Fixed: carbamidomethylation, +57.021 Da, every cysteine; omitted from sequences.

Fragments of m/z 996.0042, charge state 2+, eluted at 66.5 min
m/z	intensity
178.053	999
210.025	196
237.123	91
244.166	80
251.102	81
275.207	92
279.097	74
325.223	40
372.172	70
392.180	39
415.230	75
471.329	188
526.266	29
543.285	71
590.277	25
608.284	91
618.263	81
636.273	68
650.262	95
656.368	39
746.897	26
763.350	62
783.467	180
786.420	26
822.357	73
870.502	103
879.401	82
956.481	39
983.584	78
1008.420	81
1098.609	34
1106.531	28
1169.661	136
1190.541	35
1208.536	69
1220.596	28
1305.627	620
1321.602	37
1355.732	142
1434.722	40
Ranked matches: {"TYFSHWADLSPGSAPVKK": 0.99}
Modified residues: none; Molecular formula: C93H135N23O26; Intensity explained: 35%; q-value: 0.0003; Neutral mass: 1989.994 Da; Order not shown by the fragments: T1-S4, P11-A14, P15-V16
Ion assignments: {"a2+": 237.123, "y2+": 275.207, "internal-PVK": 325.223, "y4+": 471.329, "a5+": 608.284, "b5-H2O+": 618.263, "b5+": 636.273, "y14++": 746.897, "y8+": 783.467, "b6+": 822.357, "y9+": 870.502, "y10+": 983.584, "b8+": 1008.420, "y11+": 1098.609, "y12+": 1169.661, "b10+": 1208.536, "y13+": 1355.732}

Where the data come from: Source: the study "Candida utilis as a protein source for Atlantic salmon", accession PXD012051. This sample is of Salmo salar origin. Sample details: material: blood plasma. Digestion protease: trypsin. These spectra were measured on Q Exactive.